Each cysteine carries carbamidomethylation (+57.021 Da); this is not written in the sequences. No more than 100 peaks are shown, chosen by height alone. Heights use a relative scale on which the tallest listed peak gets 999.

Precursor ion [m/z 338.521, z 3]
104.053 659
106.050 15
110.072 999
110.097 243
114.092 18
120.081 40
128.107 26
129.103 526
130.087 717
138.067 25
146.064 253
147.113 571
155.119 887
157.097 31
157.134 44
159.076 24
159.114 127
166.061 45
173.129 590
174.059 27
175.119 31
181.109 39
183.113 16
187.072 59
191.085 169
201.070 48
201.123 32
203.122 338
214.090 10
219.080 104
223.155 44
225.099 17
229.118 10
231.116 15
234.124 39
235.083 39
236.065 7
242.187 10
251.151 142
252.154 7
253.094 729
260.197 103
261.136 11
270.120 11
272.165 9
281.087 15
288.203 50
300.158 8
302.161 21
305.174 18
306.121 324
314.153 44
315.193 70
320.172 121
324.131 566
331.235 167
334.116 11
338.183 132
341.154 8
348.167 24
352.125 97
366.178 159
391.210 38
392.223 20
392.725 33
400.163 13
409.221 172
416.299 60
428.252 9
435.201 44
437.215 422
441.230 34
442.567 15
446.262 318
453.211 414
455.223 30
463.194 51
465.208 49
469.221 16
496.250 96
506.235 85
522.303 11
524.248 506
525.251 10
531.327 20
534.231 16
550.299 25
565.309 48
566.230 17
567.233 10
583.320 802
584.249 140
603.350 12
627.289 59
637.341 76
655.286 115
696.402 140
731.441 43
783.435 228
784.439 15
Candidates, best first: {"VMSLHDAIK": 0.99}
Modifications: none; Elemental formula: C44H76N12O13S; Calculated mass: 1012.5376 Da; Explained intensity: 54%; Cleavages seen: 7 of 8; Precursor neutral mass: 1012.541 Da; Order not fixed by the main ion series: V1-M2
What each peak is:
immonium M 104.053
immonium H 110.072
y1-H2O 129.103
y1-NH3 130.087
y1 147.113
a2 203.122
b2 231.116
y2-H2O 242.187
y2 260.197
internal DAI 300.158
internal SLH-H2O 320.172
internal HDA 324.131
y3 331.235
internal SLH 338.183
internal LHD 366.178
y7^2+ 392.223
y4-H2O 428.252
internal LHDA 437.215
y4 446.262
internal SLHD 453.211
internal MSLH 469.221
y5-H2O 565.309
y5 583.320
y6 696.402
y7 783.435
y7 isotope 784.439

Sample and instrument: Cell pellets lysed in SDS/DTT with heating and sonication, FASP digestion with trypsin, desalted; nanoLC on a 50 cm C18 column with a 90 min gradient; Q Exactive data-dependent top-10 HCD. Recorded for this sample: material: cell pellet. Digestion: trypsin. Instrument = Q Exactive.